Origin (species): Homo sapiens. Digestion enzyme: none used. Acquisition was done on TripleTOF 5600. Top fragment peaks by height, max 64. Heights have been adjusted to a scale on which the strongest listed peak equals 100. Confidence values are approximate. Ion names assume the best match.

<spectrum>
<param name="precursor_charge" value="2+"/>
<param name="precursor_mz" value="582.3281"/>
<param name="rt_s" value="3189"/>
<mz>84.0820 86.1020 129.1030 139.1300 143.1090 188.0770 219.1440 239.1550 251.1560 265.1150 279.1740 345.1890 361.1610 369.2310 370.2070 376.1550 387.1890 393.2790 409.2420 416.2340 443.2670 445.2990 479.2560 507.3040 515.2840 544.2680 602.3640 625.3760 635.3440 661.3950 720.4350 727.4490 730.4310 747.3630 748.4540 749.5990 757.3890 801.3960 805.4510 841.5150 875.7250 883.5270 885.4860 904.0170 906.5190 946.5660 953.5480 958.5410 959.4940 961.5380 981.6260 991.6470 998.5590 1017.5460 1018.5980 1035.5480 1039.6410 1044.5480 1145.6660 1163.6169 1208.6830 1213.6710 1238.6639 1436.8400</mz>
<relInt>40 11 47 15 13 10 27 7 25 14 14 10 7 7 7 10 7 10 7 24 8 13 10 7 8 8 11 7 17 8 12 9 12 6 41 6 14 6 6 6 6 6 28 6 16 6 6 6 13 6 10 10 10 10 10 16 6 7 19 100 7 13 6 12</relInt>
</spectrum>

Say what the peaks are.
84.0820 imm(K-NH3)
279.1740 y2
416.2340 y3
635.3440 b5
805.4510 y6
885.4860 b7
906.5190 y7
998.5590 b8
1017.5460 y8-H2O
1035.5480 y8

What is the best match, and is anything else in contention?
#1 KETYLIHLF (prob. 0.99)

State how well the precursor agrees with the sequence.
We calculate m/z 582.3266, so the error is +2.6 ppm.